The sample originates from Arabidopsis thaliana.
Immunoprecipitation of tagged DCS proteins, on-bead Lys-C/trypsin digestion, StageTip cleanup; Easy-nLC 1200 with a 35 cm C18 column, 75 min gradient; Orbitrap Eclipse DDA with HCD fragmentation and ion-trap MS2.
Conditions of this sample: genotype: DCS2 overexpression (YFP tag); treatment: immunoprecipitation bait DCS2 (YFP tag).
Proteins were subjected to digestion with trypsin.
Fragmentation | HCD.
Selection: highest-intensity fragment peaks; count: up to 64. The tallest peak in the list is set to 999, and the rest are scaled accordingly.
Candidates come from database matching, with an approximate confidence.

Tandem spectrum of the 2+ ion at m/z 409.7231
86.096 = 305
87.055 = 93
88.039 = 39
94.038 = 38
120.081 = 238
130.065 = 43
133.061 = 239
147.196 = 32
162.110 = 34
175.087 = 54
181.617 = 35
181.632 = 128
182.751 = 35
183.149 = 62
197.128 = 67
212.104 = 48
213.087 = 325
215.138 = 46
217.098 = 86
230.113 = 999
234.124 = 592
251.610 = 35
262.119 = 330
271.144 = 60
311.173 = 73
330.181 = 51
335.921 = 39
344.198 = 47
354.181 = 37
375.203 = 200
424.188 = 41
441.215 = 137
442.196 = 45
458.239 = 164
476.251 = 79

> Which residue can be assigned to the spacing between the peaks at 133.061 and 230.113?
With a residue mass of 97.053, proline (P) matches the gap of 97.052.

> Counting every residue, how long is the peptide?
It has 7 residues.

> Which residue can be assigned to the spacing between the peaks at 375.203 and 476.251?
The interval measures 101.048 and matches threonine (T), residue mass 101.048.

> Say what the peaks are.
y1: 133.061
y2: 230.113
b2: 262.119
b3: 375.203
b4: 476.251
y2-H2O: 212.104
y2-NH3: 213.087
b4-H2O: 458.239
a1: 87.055
a2: 234.124
LT-H2O internal: 197.128
LT internal: 215.138
immonium L/I: 86.096
immonium F: 120.081

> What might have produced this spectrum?
- NFLTLPN	high

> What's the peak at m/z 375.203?
m/z 375.203 corresponds to b3, i.e. the first 3 residues (NFL), charge 1+.

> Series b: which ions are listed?
b2, b3 and b4.

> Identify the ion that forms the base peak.
The ion at m/z 230.113 is y2, corresponding to the last 2 residues (PN), charge 1+.

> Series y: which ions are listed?
y1 and y2.